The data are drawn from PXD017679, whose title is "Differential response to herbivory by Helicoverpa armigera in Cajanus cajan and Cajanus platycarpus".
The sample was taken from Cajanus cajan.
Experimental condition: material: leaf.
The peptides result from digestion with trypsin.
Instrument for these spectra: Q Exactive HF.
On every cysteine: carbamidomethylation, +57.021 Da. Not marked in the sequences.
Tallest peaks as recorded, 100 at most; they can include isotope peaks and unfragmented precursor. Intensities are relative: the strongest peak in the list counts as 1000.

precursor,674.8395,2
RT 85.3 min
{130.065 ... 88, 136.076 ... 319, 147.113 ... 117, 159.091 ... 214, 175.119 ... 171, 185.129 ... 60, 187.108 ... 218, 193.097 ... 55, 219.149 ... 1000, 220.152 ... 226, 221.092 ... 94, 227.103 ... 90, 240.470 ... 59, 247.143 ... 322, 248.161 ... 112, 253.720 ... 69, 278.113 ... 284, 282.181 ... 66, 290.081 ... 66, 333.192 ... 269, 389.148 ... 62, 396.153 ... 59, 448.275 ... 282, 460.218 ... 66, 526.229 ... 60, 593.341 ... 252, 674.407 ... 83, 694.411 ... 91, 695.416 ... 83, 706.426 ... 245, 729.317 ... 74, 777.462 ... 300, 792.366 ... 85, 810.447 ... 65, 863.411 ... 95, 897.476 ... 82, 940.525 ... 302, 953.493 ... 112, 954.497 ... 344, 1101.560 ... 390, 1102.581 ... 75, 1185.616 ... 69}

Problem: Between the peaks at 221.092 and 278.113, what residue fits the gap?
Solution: The spacing of 57.021 matches glycine (G), whose residue mass is 57.021.

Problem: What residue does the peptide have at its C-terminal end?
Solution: R (arginine).

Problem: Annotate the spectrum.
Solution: 136.076 imm. Y, 175.119 y(1), 193.097 a(2), 221.092 b(2), 278.113 b(3), 593.341 y(5), 706.426 y(6), 777.462 y(7), 940.525 y(8), 1185.616 y(11)

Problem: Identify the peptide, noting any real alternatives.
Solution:
1. YGGMYALALAYR (99%)

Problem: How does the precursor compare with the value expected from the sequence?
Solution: The expected m/z is 674.8395, making the error -0.1 ppm.